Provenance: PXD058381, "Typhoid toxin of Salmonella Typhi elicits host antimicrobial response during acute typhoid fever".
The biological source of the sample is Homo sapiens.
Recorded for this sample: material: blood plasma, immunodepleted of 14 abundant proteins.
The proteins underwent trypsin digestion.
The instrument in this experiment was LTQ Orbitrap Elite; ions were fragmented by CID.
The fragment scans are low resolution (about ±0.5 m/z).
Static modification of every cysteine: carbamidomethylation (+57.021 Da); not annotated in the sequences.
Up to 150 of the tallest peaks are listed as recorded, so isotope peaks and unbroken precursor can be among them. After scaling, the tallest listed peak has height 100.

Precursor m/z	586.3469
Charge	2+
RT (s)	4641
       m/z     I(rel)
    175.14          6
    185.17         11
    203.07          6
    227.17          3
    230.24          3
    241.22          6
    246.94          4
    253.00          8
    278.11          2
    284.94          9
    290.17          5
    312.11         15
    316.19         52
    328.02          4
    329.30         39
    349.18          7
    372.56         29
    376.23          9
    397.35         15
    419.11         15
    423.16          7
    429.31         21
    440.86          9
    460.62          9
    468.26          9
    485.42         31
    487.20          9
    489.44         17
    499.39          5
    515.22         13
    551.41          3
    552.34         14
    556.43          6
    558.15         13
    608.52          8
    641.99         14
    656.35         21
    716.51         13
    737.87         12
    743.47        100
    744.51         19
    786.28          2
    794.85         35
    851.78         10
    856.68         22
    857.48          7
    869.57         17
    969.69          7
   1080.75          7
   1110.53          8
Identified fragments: b2-H2O 185.17 | b2 203.07 | b3 316.19 | y6 2+ 372.56 | b4 429.31 | y8 2+ 485.42 | y4-H2O 499.39 | y6 743.47 | y6 isotope 744.51 | y7 856.68 | y7 isotope 857.48 | b8 869.57 | y8 969.69
Likeliest peptide: AMLLPETLKR [very strong, 98%]
Elemental formula: C52H94N14O14S
Intensity explained: 45%
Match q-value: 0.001
Species: Homo sapiens
Neutral mass: 1170.679 Da
Peptide ends: one end was not made by the enzyme
Stretches of unproven order: A1-M2, P5-L8, K9-R10